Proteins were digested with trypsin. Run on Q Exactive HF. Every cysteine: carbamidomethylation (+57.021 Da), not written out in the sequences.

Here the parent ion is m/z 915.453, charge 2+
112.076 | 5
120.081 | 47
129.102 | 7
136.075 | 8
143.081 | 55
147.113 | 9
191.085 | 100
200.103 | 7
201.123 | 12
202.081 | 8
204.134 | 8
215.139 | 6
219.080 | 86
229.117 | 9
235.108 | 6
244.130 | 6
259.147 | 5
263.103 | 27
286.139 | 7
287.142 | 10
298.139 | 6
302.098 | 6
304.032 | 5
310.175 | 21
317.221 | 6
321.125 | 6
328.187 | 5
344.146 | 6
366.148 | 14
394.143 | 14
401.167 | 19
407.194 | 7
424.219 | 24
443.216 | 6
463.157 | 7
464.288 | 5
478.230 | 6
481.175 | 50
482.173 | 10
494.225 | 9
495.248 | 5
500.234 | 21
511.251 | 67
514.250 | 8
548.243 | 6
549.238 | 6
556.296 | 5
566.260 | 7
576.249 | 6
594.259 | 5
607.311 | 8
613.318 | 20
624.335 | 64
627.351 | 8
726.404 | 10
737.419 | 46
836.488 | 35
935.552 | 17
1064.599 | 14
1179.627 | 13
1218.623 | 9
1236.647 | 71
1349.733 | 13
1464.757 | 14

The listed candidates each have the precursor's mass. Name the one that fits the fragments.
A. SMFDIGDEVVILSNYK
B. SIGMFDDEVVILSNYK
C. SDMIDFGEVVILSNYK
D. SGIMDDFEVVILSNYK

Chosen: A (SMFDIGDEVVILSNYK).

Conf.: 99%
Interpreted peaks:
147.113  y1
310.175  y2
424.219  y3
511.251  y4
624.335  y5
737.419  y6
836.488  y7
935.552  y8
1064.599  y9
1179.627  y10
1236.647  y11
1349.733  y12
1464.757  y13
219.080  b2
366.148  b3
481.175  b4
594.259  b5
129.102  y1-H2O
407.194  y3-NH3
494.225  y4-NH3
607.311  y5-NH3
576.249  b5-H2O
191.085  a2
201.123  int(LS)
202.081  int(SN)
229.117  int(DI)
235.108  int(FD-CO)
263.103  int(FD)
286.139  int(DIG)
302.098  int(GDE)
328.187  int(EVV)
344.146  int(DEV)
394.143  int(MFD)
401.167  int(DIGD)
443.216  int(DEVV)
478.230  int(LSNY)
120.081  imm F
136.075  imm Y